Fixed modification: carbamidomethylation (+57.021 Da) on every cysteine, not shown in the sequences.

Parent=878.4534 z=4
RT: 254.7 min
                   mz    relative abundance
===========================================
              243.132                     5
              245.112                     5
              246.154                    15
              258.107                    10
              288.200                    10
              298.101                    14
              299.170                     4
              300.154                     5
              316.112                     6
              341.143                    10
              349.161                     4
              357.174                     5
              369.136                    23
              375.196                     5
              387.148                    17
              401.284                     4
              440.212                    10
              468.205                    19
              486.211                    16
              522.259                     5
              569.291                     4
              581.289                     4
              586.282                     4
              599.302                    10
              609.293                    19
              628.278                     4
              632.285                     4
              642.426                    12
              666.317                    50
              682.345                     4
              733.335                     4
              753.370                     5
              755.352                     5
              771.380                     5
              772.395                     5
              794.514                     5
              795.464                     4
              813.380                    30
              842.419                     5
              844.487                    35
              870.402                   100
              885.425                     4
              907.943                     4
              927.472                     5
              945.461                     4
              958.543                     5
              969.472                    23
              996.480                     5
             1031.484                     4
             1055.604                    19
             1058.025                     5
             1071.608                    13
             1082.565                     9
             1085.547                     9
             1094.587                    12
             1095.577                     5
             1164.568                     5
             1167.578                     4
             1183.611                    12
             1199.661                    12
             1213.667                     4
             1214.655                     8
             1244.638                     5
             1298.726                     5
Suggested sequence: EADAVLTAALETIVEAVSSDDKVTLVGFGSFEAR, 0.99
Elemental formula: C154H248N38O55
Monoisotopic mass: 3509.7777 Da
Precursor error: +1.9 ppm
Stretches of unproven order: E1-D3, T7-A8, L10-V17, S18-V23, A33-R34
Fragment assignments:
LE internal: 243.132
y2: 246.154
ADA internal: 258.107
b3-18: 298.101
VEA internal: 300.154
b3: 316.112
ADAV internal: 357.174
b4-18: 369.136
y3: 375.196
b4: 387.148
b5-18: 468.205
b5: 486.211
y4: 522.259
b6-18: 581.289
b6: 599.302
y5: 609.293
y6: 666.317
b7-18: 682.345
b8-18: 753.370
b8: 771.380
y7: 813.380
b9: 842.419
y8: 870.402
y17^2: 907.943
y9: 969.472
y10: 1082.565
b23^2: 1164.568
b12-18: 1167.578
y11: 1183.611

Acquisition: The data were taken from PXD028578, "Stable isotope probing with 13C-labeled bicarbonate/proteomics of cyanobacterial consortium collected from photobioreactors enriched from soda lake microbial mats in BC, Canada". The sample was sourced from Phormidium sp. OSCR. Sample conditions: material: cell pellet; treatment: 13C-bicarbonate (2% 13C); setting: stirred photobioreactor, 16:8 h light:dark. The digesting enzyme was trypsin. The fragmentation method was HCD, and the measurements were made on Q Exactive.